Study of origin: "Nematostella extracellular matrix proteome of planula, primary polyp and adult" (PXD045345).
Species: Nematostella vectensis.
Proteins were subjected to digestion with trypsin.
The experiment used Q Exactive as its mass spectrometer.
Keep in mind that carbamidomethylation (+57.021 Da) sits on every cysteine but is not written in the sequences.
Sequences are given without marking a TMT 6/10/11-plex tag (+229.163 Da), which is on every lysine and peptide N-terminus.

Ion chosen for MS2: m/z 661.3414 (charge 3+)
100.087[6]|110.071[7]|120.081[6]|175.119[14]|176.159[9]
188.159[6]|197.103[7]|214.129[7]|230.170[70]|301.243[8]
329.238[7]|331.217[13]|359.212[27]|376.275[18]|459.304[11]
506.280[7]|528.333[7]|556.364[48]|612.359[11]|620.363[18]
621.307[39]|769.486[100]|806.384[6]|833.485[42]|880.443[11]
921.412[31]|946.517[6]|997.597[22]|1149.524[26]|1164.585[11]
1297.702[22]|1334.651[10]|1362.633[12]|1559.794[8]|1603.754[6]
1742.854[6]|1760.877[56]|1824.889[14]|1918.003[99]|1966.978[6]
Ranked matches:
  EFDGQDLDGRPM[Oxidation]K (favoured, 80%)
  EFDGQDLDGRP[Oxidation]MK (outside chance, 20%)
Protein: RRM domain-containing protein (NEMVEDRAFT_v1g76367, A7T3T1)
Taxon: Nematostella vectensis
Peak identities for the first candidate: 376.28 [y1]; 620.36 [y3]; 833.49 [y5]; 359.21 [b1]; 506.28 [b2]; 621.31 [b3]; 806.38 [b5]; 921.41 [b6]; 1149.52 [b8]; 1362.63 [b10]; 556.36 [y3-CH4SO]; 769.49 [y5-CH4SO]; 997.60 [y7-CH4SO]; 1297.70 [y10-CH4SO]; 1559.79 [y12-CH4SO]; 331.22 [a1]; 1334.65 [a10]; 120.08 [imm F]; 230.17 [cleaved tag]